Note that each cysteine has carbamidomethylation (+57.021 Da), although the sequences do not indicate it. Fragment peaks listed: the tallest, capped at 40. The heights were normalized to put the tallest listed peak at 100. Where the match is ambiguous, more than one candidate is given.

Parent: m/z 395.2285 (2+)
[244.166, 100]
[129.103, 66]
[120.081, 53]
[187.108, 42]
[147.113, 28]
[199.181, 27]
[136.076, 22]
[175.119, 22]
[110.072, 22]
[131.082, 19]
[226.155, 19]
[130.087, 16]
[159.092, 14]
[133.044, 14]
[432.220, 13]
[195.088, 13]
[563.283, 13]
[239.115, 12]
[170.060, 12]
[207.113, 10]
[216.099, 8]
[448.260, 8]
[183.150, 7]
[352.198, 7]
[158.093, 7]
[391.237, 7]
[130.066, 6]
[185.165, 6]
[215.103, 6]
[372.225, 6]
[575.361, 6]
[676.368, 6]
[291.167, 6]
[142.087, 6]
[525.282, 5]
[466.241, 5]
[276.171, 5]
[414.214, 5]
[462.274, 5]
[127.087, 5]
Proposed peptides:
* LLDGFPK - 70%
Observed mass: 788.442 Da
Ions assigned: 147.113 is y1+ | 244.166 is y2+ | 391.237 is y3+ | 448.260 is y4+ | 563.283 is y5+ | 676.368 is y6+ | 129.103 is y1-H2O+ | 130.087 is y1-NH3+ | 226.155 is y2-H2O+ | 199.181 is a2+ | 120.081 is F immonium

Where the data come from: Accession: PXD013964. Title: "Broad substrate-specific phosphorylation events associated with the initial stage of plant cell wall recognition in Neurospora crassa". The sample was obtained from Neurospora crassa. Experimental condition: strain: FGSC 2489; genotype: wild type; medium: Vogel's salts, pre-grown on 2% sucrose; treatment: D-xylose; dose: 2 mM; time: 2 minute. Protein cleavage by trypsin. Measured on Q Exactive.